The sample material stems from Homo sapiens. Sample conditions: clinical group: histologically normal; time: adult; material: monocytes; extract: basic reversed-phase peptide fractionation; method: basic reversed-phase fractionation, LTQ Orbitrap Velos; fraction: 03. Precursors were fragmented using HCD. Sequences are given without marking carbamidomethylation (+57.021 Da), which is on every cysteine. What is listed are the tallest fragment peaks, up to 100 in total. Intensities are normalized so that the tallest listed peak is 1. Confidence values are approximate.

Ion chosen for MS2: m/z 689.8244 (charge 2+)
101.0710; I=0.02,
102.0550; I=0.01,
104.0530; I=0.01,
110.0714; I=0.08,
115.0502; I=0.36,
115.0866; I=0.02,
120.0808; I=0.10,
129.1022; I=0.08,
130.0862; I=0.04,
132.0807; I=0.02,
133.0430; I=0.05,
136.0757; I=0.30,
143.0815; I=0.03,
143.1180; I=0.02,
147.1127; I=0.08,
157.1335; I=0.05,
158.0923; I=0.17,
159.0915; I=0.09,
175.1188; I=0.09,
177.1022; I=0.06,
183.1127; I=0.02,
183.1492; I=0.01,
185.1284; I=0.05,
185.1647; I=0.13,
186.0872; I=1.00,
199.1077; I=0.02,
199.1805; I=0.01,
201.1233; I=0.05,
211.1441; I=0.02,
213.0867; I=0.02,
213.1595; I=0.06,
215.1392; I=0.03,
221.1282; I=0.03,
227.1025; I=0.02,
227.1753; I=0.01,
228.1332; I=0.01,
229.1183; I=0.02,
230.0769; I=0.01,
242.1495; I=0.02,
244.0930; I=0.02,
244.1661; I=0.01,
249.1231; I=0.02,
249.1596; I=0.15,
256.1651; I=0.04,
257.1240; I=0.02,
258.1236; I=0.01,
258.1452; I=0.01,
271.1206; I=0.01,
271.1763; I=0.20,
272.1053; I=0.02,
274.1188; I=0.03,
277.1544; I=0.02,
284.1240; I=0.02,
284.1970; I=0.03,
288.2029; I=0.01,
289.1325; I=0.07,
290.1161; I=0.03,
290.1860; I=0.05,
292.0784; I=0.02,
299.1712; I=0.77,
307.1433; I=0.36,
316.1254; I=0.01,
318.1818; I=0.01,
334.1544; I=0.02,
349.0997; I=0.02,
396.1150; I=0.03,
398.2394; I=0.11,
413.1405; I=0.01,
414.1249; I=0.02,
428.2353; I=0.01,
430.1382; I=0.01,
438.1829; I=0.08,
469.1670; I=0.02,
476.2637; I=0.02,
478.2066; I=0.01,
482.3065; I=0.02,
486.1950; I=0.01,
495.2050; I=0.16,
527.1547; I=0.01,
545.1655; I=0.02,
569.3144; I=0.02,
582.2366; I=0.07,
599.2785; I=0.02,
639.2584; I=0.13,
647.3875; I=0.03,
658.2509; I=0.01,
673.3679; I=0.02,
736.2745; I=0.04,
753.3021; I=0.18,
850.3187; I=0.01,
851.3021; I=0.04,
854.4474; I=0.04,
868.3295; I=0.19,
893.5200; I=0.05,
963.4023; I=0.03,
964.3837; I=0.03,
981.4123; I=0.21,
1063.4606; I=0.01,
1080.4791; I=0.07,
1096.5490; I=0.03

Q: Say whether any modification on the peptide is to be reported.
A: Yes, this peptide carries carbamylation on the N-terminus.

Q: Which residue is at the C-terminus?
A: Lysine (K).

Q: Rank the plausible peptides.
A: (carb)-AALVIDNGSGMCK [very strong, 99%]

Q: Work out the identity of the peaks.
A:
ion	m/z
imm M	104.0530
b1+	115.0502
y1-H2O+	129.1022
y1-NH3+	130.0862
imm C(cam)	133.0430
y1+	147.1127
int. AL-CO	157.1335
a2+	158.0923
int. AL	185.1284
int. LV-CO	185.1647
b2+	186.0872
int. ID-CO	201.1233
int. LV	213.1595
int. ID	229.1183
int. DN	230.0769
a3+	271.1763
int. ALV	284.1970
y2-H2O+	289.1325
y2-NH3+	290.1161
int. MC	292.0784
b3+	299.1712
y2+	307.1433
int. NGSG	316.1254
int. GMC	349.0997
b4+	398.2394
y3+	438.1829
y4+	495.2050
y5+	582.2366
y6+	639.2584
y7-NH3+	736.2745
y7+	753.3021
y8-H2O+	850.3187
y8-NH3+	851.3021
y8+	868.3295
y9-H2O+	963.4023
y9-NH3+	964.3837
y9+	981.4123
y10-NH3+	1063.4606
y10+	1080.4791

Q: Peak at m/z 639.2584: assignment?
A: The peak at m/z 639.2584 belongs to y6+, i.e. the last 6 residues (GSGMCK), charge 1+.

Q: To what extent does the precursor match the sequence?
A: Against the calculated m/z of 689.8263, the error is -2.8 ppm.

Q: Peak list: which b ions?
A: b1, b2, b3 and b4.